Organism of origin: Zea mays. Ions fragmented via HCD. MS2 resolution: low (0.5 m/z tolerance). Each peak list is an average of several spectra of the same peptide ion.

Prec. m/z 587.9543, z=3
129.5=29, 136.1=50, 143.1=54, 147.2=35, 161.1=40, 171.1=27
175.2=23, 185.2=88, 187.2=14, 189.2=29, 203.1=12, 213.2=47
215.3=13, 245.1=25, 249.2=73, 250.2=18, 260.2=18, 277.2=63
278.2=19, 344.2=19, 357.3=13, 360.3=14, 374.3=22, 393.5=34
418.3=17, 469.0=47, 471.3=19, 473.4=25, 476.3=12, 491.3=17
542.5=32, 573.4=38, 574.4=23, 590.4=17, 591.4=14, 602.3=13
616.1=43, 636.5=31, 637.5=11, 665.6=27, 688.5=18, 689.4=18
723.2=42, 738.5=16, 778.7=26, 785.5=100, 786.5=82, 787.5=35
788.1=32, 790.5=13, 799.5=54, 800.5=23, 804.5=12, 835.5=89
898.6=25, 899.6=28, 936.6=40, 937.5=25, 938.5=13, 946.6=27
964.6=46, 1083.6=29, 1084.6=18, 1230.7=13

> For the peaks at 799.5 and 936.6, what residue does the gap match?
The spacing of 137.1 matches histidine (H), whose residue mass is 137.1.

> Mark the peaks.
y1 147.2, y2 260.2, y3 374.3, y4 473.4, y5 636.5, y6 799.5, y7 936.6, y7++ 469.0, y8 1083.6, y8++ 542.5, y9 1230.7, y9++ 616.1, y10++ 665.6, y11++ 723.2, b2 189.2, y3-NH3 357.3, b2-H2O 171.1, a2 161.1, immonium Y 136.1, y5 M+1 637.5, y6 M+1 800.5, y7 M+1 937.5, y8 M+1 1084.6

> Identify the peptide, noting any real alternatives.
STEDVFFHYYVNLK
Confidence: 0.99

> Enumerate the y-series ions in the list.
y1, y2, y3, y4, y5, y6, y7, y8, y9, y10 and y11.

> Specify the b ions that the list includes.
b2.

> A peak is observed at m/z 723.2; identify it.
The peak at m/z 723.2 is y11++: the last 11 residues (DVFFHYYVNLK), charge 2+.